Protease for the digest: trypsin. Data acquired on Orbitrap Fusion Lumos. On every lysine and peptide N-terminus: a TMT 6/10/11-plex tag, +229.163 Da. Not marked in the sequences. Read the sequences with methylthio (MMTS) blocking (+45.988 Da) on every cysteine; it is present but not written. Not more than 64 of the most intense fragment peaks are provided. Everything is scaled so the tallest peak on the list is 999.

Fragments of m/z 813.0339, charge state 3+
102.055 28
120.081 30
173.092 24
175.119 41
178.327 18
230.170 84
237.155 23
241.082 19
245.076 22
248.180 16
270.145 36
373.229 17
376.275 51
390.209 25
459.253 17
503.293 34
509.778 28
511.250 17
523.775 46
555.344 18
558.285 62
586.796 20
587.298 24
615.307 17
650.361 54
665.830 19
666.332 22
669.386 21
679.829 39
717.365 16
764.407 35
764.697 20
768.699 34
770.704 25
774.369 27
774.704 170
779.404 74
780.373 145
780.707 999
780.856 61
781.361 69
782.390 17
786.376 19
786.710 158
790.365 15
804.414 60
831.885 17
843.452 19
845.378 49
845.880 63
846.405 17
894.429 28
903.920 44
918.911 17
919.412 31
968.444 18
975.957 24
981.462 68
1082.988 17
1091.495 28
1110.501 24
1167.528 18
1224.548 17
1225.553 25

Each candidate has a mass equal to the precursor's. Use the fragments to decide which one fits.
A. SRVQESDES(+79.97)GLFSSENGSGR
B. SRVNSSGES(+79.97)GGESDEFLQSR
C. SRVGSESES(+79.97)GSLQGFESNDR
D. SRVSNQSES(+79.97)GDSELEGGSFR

Choice B, SRVNSSGES(+79.97)GGESDEFLQSR. b and y ions matched to peaks: 3 for A, 13 for B, 2 for C and 4 for D.

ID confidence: 99%
Labelled peaks: [(175.119, "y1+ +R"), (390.209, "y3+ +QS"), (503.293, "y4+ +L"), (650.361, "y5+ +F"), (779.404, "y6+ +E"), (894.429, "y7+ +D"), (981.462, "y8+ +S"), (1110.501, "y9+ +E"), (1167.528, "y10+ +G"), (1224.548, "y11+ +G"), (237.155, "b2++ +SR"), (459.253, "b7++"), (523.775, "b8++ +E"), (555.344, "b3-NH3+"), (669.386, "b4-NH3+"), (843.452, "b6-NH3+"), (558.285, "b9-H3PO4++"), (586.796, "b10-H3PO4++"), (615.307, "b11-H3PO4++"), (679.829, "b12-H3PO4++"), (780.856, "b14-H3PO4++"), (845.378, "b15-H3PO4++"), (918.911, "b16-H3PO4++"), (780.373, "parent-H3PO4+++"), (102.055, "E immonium"), (120.081, "F immonium"), (230.170, "cleaved tag"), (587.298, "b10-H3PO4++ M+1"), (781.361, "b14-H3PO4++ M+1"), (845.880, "b15-H3PO4++ M+1"), (919.412, "b16-H3PO4++ M+1"), (1225.553, "y11+ M+1")]